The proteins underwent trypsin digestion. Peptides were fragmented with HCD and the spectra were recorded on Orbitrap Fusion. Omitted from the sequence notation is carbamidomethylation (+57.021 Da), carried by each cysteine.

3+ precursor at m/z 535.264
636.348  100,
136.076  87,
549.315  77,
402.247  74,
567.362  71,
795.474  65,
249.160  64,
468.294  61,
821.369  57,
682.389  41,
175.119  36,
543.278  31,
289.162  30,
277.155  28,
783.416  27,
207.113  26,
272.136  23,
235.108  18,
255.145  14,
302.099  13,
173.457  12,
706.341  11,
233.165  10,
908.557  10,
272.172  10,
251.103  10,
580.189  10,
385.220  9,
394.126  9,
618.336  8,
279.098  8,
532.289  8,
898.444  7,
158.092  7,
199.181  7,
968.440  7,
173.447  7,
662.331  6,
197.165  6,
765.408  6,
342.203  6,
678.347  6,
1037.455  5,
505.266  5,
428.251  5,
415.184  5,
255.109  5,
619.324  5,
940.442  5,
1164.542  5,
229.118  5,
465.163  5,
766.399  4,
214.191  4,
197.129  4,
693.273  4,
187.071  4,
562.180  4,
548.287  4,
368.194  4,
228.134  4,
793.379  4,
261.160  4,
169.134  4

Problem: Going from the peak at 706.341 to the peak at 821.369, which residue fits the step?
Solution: A difference of 115.028 is observed; it matches aspartate (D), residue mass 115.027.

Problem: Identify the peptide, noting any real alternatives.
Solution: KIGEDYDFSFLNR [99%]

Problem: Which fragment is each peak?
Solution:
136.076: immonium Y
158.092: y1-NH3
175.119: y1
187.071: int(GE)
207.113: int(FS-CO)
214.191: a2
228.134: int(LN)
233.165: int(FL-CO)
235.108: int(FS)
251.103: int(DY-CO)
261.160: int(FL)
272.136: y2-NH3
279.098: int(DY)
289.162: y2
302.099: int(GED)
385.220: y3-NH3
394.126: int(DYD)
402.247: y3
415.184: int(IGED)
428.251: b4
465.163: int(GEDY)
532.289: y4-NH3
543.278: b5
549.315: y4
618.336: y5-H2O
619.324: y5-NH3
636.348: y5
678.347: a6
706.341: b6
765.408: y6-H2O
783.416: y6
793.379: a7
821.369: b7
898.444: y7
940.442: a8
968.440: b8
1037.455: b9-H2O